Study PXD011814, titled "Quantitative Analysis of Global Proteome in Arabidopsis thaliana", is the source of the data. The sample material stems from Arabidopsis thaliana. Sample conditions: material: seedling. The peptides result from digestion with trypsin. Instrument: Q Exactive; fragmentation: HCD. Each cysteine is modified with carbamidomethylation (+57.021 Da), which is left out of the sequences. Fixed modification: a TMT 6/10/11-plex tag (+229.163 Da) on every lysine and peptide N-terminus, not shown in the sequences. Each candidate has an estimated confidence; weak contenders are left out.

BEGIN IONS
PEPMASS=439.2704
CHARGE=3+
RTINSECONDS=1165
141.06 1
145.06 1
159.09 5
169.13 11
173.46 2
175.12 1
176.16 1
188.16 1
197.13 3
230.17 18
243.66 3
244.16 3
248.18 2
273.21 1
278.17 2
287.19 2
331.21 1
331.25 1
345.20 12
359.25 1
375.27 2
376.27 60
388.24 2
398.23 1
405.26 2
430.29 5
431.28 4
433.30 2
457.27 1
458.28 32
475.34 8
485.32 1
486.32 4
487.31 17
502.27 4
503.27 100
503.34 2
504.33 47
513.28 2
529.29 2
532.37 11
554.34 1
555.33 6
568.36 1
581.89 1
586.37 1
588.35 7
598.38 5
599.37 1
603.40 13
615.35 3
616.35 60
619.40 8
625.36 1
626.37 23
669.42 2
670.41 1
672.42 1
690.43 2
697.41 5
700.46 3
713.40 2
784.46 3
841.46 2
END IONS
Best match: DIPAASGVK - 0.99
PTMs: only the fixed ones; Formula: C53[13C]8H104N12[15N]2O17; Bonds covered: 8 of 8; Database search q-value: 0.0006
Explained peaks: 376.27 = y1, 458.28 = b2, 626.37 = b4, 230.17 = cleaved tag, 345.20 = b1, 532.37 = y3, 619.40 = y4, 475.34 = y2, 555.33 = b3, 598.38 = a4, 430.29 = a2, 697.41 = b5, 841.46 = b7, 690.43 = y5, 672.42 = y5-H2O, 359.25 = y1-NH3
Likely interfering peptide: TGDLPVQK, charge 3, m/z 439.27; its peaks: 388.24 = b2, 503.27 = b3, 504.33 = y2, 603.40 = y3, 616.35 = b4, 700.46 = y4, 713.40 = b5